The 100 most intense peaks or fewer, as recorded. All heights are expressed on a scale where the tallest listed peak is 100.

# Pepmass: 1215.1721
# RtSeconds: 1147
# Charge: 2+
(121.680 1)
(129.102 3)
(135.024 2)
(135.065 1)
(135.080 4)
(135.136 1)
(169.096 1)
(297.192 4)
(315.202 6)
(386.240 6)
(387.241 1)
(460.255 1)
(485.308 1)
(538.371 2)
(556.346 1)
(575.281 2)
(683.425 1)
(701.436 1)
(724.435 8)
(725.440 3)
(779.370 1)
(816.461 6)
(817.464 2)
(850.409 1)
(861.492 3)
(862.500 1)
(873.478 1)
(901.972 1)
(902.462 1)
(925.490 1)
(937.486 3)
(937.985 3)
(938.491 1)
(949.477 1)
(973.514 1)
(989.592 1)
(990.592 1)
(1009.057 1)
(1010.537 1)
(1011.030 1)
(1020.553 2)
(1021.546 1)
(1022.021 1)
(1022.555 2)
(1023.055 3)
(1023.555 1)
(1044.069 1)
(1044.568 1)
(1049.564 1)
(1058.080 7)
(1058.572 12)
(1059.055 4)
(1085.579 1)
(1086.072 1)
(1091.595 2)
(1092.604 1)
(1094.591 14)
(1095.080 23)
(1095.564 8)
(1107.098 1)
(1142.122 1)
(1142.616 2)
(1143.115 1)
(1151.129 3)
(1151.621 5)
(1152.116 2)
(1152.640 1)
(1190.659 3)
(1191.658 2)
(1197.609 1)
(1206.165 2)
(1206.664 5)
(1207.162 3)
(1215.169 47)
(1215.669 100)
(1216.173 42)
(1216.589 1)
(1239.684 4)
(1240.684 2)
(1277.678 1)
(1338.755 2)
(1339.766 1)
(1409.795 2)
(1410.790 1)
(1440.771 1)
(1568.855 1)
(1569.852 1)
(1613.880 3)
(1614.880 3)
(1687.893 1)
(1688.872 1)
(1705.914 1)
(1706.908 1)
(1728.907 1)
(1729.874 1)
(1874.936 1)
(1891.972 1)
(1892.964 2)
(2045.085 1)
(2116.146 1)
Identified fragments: 315.202 y3 +PAK; 386.240 y4 +A; 485.308 y5 +V; 556.346 y6 +A; 724.435 y8 +PA; 861.492 y9 +H; 989.592 y10 +K; 1152.640 y11 +Y; 1239.684 y12 +S; 1338.755 y13 +V; 1409.795 y14 +A; 1613.880 y16 +GF; 1728.907 y17 +D; 1891.972 y18 +Y; 1010.537 y19^2 +K; 1094.591 y21^2 +PA; 1151.129 y22^2 +L; 538.371 b5; 701.436 b6 +Y; 816.461 b7 +D; 873.478 b8 +G; 1020.553 b9 +F; 1091.595 b10 +A; 1190.659 b11 +V; 1277.678 b12 +S; 1440.771 b13 +Y; 1568.855 b14 +K; 1705.914 b15 +H; 901.972 b16^2 +P; 1022.555 b19^2 +AAV; 1058.080 b20^2 +A; 1142.122 b22^2 +PA; 129.102 y1-H2O; 297.192 y3-H2O; 1874.936 y18-NH3; 1085.579 y21-H2O^2; 1086.072 y21-NH3^2; 683.425 b6-H2O; 1687.893 b15-H2O; 1688.872 b15-NH3; 1049.564 b20-NH3^2; 1206.165 prec-H2O^2; 1206.664 prec-NH3^2; 1215.169 prec^2; 169.096 PA internal; 460.255 PAKY internal; 575.281 PAKYD internal; 387.241 y4 M+1; 725.440 y8 M+1; 817.464 b7 M+1; 862.500 y9 M+1; 990.592 y10 M+1; 1023.055 b19^2 M+1; 1023.555 b19^2 M+2; 1058.572 b20^2 M+1; 1092.604 b10 M+1; 1142.616 b22^2 M+1; 1143.115 b22^2 M+2; 1151.621 y22^2 M+1; 1152.116 y22^2 M+2; 1191.658 b11 M+1; 1207.162 prec-NH3^2 M+1; 1215.669 prec^2 M+1; 1216.173 prec^2 M+2; 1240.684 y12 M+1; 1339.766 y13 M+1; 1410.790 y14 M+1; 1569.852 b14 M+1; 1614.880 y16 M+1; 1706.908 b15 M+1; 1892.964 y18 M+1
Possible peptides:
  KLPAKYDGFAVSYKHPAAVAPAK [firm]
Calculated monoisotopic mass: 2428.3267 Da; Matched intensity: 84%; Cleavages seen: 20 of 22; Protein match: Tetratricopeptide repeat protein (Amuc_0543, B2UP11); Protein's organism: Akkermansia muciniphila; Order taken from the database: P3-A4, P21-A22

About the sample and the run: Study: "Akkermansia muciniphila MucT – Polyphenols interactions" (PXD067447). Species: Akkermansia muciniphila ATCC BAA-835. Sample conditions: strain: MucT (ATCC BAA-835); material: cells; medium: basal medium; treatment: vehicle control; time: 21 h. Proteolysis: trypsin. MS/MS on Orbitrap Exploris 480, fragmentation by HCD.